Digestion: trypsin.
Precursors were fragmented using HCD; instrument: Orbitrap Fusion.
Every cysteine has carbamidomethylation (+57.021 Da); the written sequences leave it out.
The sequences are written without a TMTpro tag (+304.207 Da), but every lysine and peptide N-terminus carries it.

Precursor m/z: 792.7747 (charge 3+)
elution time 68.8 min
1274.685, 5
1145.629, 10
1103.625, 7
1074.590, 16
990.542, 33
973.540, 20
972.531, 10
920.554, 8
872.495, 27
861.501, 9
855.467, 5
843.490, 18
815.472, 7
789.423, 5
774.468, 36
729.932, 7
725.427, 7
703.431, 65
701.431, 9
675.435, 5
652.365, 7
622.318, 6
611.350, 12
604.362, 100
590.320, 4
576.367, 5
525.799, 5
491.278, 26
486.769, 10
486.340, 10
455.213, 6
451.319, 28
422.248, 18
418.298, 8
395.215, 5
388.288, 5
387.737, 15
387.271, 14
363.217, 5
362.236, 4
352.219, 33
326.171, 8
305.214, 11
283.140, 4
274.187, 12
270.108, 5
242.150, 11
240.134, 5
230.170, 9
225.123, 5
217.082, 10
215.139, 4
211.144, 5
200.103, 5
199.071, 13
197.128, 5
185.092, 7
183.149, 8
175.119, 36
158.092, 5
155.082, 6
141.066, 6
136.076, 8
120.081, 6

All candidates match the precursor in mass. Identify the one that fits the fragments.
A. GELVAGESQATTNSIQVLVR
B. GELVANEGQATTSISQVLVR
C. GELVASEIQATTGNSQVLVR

C, i.e. GELVASEIQATTGNSQVLVR. The b and y ions that match come to 9 for A, 12 for B and 18 for C.

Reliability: 99%
Fragment annotation: y1-NH3 (158.092) | y1 (175.119) | int(SE-H2O) (199.071) | int(QA) (200.103) | int(SE) (217.082) | int(IQ) (242.150) | y2 (274.187) | intact tag (305.214) | b1 (362.236) | y3 (387.271) | y4 (486.340) | b2 (491.278) | a3 (576.367) | b3 (604.362) | a4 (675.435) | y6 (701.431) | b4 (703.431) | b5 (774.468) | y7 (815.472) | b6-H2O (843.490) | y8-NH3 (855.467) | b6 (861.501) | y8 (872.495) | b7-H2O (972.531) | y9 (973.540) | b7 (990.542) | y10 (1074.590) | b8 (1103.625) | y11 (1145.629)